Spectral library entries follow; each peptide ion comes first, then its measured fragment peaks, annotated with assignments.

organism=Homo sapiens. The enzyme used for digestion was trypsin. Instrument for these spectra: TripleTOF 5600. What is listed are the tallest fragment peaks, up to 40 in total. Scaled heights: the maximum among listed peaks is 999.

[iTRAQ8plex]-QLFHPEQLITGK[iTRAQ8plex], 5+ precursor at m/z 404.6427
110.073 570 H immonium
141.101 268
143.106 270
145.103 402
147.114 236
153.110 804
159.076 168
188.154 201
199.110 302
201.181 999
203.183 228
205.189 201
219.192 371
221.194 168
227.105 469
235.122 201
244.133 268
285.137 168
305.211 236 intact tag
327.189 201
355.161 580 internal PEQ
374.232 402
398.217 201 internal LFH
432.264 168
433.271 971 b_1
451.317 687 y_1
508.335 741 y_2
518.346 134
528.794 337 b_6++
546.344 337
547.369 134
566.358 168
609.383 345 y_3
665.410 198
665.458 134
693.418 505 b_3
701.386 201
802.482 201 a_4
830.480 201 b_4
1184.644 335 b_7
ID confidence: very high

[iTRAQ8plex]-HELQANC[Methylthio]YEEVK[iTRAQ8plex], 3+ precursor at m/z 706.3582
101.072 110 Q immonium
110.074 146 H immonium
136.077 590 Y immonium
141.100 135
143.105 254
145.104 233
147.111 186
161.117 120
163.121 107
201.182 838
203.182 208
205.192 253
215.125 120
219.194 643
221.195 200
265.117 203
285.078 112
293.116 141
297.122 121
305.206 281
392.735 122
414.267 173
433.266 160
442.261 632
451.313 999 y_1
548.294 245
548.335 137
550.378 414 y_2
571.311 266 b_2
571.318 419
573.769 280 b_7++
619.339 121
679.427 293 y_3
684.396 392 b_3
808.435 133
808.485 125 y_4
812.463 490 b_4
862.402 256
883.481 107 b_5
997.539 464 b_6
ID confidence: very high

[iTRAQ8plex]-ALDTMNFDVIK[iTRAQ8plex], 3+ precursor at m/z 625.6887
104.052 106 M immonium
139.088 106
141.100 127
143.104 127
145.105 127
201.183 317
203.183 127
205.190 169
219.195 296
221.196 106
223.202 85
245.089 85
262.116 63 internal NF
305.213 149 intact tag
318.115 63
348.130 63
376.249 529 b_1
377.137 85
450.320 63
451.316 999 y_1
452.298 127
461.333 63 a_2
489.323 233
490.336 148
520.234 63
549.288 85
564.396 498 y_2
604.362 340 b_3
605.351 85
663.467 127 y_3
687.400 148 b_4-H2O
705.401 195 b_4
705.447 49
778.495 118 y_4
808.458 63
836.427 128
836.519 42
950.493 190 b_6
951.471 63
1212.595 85 b_8
ID confidence: very high